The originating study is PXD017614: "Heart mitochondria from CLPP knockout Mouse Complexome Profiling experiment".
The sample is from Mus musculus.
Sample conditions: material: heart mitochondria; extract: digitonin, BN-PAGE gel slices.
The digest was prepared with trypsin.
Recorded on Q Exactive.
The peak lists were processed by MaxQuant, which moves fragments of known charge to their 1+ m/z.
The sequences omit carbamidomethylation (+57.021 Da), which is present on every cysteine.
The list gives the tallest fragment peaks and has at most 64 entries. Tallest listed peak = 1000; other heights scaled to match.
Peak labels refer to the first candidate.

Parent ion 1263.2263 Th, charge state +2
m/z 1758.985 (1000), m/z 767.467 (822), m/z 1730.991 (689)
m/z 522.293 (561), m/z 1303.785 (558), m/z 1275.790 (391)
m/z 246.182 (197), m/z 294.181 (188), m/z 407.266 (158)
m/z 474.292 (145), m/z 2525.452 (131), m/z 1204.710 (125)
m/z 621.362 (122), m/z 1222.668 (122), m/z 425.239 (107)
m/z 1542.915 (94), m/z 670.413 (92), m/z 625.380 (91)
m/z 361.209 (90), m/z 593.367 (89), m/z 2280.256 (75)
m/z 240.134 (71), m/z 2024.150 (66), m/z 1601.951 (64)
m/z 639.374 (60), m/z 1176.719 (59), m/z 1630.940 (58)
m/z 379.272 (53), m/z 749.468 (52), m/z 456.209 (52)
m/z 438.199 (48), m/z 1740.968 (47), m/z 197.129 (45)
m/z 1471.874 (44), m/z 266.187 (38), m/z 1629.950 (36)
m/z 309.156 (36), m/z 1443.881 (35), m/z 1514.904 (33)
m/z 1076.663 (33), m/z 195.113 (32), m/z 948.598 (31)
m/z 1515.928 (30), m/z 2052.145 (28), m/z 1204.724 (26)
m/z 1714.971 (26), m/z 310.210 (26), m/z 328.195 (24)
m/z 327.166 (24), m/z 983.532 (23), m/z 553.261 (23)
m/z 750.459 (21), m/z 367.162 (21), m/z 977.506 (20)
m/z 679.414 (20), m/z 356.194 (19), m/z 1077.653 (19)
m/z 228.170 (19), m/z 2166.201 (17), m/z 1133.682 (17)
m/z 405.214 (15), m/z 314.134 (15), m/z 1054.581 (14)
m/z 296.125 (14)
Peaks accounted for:
246.182 → y2
361.209 → y3
474.292 → y4
670.413 → y6
767.467 → y7
983.532 → y9
1054.581 → y10
1222.668 → y12
356.194 → b5
625.380 → b7
948.598 → b10
1076.663 → b11
1133.682 → b12
1204.710 → b13
1303.785 → b14
1471.874 → b16
1542.915 → b17
1629.950 → b18
1758.985 → b19
2052.145 → b22
2280.256 → b24
228.170 → y2-H2O
1740.968 → b19-H2O
328.195 → a5
1176.719 → a13
1275.790 → a14
1443.881 → a16
1601.951 → a18
1730.991 → a19
2525.452 → p
195.113 → int. PP
197.129 → int. VP
240.134 → int. PAA
294.181 → int. PPV
296.125 → int. SEP-H2O
310.210 → int. PVL
314.134 → int. SEP
327.166 → int. PAAS
407.266 → int. PPVL
425.239 → int. PVLD
456.209 → int. PAASE
522.293 → int. PPVLD
553.261 → int. PAASEP
621.362 → int. PPVLDV
1630.940 → b18 M+1
Best hit: GVAGALRPLLQGAVPAASEPPVLDVK (prob. 0.98)
PTMs: none
Calculated monoisotopic mass: 2524.4377 Da
Cleavages seen: 15 of 25
Source protein: Cytochrome b-c1 complex subunit Rieske, mitochondrial (Uqcrfs1, Q9CR68)
Protein's organism: Mus musculus
Observed mass: 2524.438 Da